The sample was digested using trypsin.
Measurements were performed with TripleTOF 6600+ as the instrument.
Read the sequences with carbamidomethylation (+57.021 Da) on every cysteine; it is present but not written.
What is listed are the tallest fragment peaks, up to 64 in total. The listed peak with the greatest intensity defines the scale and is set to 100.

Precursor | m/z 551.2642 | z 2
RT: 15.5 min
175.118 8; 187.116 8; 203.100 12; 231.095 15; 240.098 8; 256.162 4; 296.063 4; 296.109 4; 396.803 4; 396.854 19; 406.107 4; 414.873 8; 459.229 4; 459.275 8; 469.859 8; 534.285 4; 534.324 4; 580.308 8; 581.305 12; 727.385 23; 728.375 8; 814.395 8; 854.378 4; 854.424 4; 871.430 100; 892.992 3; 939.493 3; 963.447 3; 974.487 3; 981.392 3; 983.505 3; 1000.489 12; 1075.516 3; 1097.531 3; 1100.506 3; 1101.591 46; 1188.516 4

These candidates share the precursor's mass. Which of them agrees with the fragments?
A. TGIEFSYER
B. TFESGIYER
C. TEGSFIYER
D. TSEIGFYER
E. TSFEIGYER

The answer is TEGSFIYER, option C.

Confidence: very strong
Fragment ions: [(175.118, "y1+"), (203.100, "a2+"), (231.095, "b2+"), (580.308, "y4+"), (727.385, "y5+"), (814.395, "y6+"), (871.430, "y7+"), (1000.489, "y8+")]